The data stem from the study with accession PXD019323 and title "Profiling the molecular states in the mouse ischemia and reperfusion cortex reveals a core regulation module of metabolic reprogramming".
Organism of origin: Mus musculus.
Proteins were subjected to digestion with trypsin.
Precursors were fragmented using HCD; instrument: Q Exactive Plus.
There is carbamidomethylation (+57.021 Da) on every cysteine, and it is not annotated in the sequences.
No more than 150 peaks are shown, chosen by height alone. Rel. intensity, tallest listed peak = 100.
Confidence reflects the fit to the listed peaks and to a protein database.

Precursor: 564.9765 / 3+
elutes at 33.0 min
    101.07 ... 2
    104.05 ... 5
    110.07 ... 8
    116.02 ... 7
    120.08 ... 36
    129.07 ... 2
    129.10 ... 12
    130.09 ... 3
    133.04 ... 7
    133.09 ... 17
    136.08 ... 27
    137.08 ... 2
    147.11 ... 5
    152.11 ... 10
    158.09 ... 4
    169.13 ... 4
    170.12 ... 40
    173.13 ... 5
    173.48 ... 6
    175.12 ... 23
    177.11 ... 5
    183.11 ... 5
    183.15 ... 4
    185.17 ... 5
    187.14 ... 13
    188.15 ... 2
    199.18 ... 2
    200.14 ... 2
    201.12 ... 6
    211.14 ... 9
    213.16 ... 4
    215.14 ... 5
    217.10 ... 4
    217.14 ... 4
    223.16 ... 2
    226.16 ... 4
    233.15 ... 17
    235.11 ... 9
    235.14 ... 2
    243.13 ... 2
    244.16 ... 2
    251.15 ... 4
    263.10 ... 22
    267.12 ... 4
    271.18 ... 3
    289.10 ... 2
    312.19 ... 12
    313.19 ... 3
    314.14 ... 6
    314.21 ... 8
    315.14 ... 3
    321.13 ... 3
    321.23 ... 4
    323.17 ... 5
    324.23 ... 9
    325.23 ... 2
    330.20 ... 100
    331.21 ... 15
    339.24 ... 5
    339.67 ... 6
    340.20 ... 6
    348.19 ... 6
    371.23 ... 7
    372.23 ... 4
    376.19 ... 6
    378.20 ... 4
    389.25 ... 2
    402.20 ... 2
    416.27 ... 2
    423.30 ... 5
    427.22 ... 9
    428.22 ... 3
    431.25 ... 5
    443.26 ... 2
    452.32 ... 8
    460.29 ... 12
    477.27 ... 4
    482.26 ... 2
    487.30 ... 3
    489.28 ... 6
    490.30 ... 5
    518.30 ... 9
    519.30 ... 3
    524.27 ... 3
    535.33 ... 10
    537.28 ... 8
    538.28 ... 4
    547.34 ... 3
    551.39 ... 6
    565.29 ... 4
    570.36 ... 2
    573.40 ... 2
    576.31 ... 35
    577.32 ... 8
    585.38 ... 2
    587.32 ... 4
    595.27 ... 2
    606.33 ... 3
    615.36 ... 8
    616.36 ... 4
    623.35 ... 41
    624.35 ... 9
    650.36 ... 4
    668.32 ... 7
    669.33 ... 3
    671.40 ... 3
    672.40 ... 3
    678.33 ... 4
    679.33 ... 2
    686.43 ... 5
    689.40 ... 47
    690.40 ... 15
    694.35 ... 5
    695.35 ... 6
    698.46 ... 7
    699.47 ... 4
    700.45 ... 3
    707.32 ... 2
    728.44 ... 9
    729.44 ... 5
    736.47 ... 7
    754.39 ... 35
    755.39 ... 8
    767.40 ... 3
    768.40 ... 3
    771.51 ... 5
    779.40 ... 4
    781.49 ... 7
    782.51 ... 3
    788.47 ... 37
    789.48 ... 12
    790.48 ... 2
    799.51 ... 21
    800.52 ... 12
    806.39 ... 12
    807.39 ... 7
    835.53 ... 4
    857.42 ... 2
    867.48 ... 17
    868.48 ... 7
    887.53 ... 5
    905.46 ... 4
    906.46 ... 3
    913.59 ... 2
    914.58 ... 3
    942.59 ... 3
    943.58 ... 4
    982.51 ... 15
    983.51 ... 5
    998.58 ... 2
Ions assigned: y1 +R = 175.12, y4 +SNL = 489.28, y5 +S = 576.31, y6 +I = 689.40, y7 +V = 788.47, y8 +V = 887.53, b2 +VK[+86.0368] = 314.21, b3 +G = 371.23, b4 +F = 518.30, b5 +C = 678.33, b5^2 = 339.67, b6 +Q = 806.39, b7 +V = 905.46, y1-NH3 = 158.09, y2-NH3 = 271.18, b3-H2O^2 = 177.11, a4 = 490.30, internal ISSN = 402.20, imm(Q) = 101.07, imm(F) = 120.08, imm(C(cam)) = 133.04, b4 isotope = 519.30, y5 isotope = 577.32, b5 isotope = 679.33, y6 isotope = 690.40, b6 isotope = 807.39, b7 isotope = 906.46
Potential peptides:
  VK[+86.0368]GFCQVVISSNLR, 0.85
Modified residues: hydroxyisobutyrylation on K2 | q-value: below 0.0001 | From protein: Solute carrier family 12 member 5 (Slc12a5, Q91V14) | Taxon: Mus musculus | Residues whose order the peaks leave open: V1-K2, S11-L13